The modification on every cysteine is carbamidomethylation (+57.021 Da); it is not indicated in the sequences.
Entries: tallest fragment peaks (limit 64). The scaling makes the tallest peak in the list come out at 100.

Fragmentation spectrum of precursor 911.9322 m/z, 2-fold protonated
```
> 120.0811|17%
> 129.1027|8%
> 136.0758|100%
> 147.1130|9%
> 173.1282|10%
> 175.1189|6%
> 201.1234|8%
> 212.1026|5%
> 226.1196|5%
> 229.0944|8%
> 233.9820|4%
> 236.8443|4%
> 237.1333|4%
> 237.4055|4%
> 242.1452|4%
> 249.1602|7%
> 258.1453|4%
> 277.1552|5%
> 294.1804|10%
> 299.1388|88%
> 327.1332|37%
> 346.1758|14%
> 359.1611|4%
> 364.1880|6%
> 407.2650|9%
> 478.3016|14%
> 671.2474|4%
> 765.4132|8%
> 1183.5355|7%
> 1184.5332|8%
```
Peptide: YYLSLGDMDSAEALFK - 0.90
Mods: none | Precursor error: +0.2 ppm | Explained intensity: 86% | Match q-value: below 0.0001 | Protein: Lipoprotein NlpI (nlpI, B4F2C4) | Location: 245-260 | Organism: Proteus mirabilis | Precursor neutral mass: 1821.850 Da
Fragment ions:
y(1): 147.1130
y(2): 294.1804
y(3): 407.2650
y(4): 478.3016
y(7): 765.4132
y(11): 1183.5355
b(2): 327.1332
y(1)-H2O: 129.1027
y(2)-NH3: 277.1552
a(2): 299.1388
LS-CO internal: 173.1282
LS internal: 201.1234
SLG internal: 258.1453
YLS-H2O internal: 346.1758
YLS internal: 364.1880
imm F: 120.0811
imm Y: 136.0758
y(11) isotope: 1184.5332

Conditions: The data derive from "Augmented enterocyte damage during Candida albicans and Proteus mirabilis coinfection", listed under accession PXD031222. The study's record names Candida albicans and Proteus mirabilis HI4320. Conditions of this sample: strain: HI4320; medium: KBM cell culture medium; treatment: none (unconditioned medium); time: 5 h. Enzyme used for proteolysis: trypsin. Instrument: Q Exactive HF.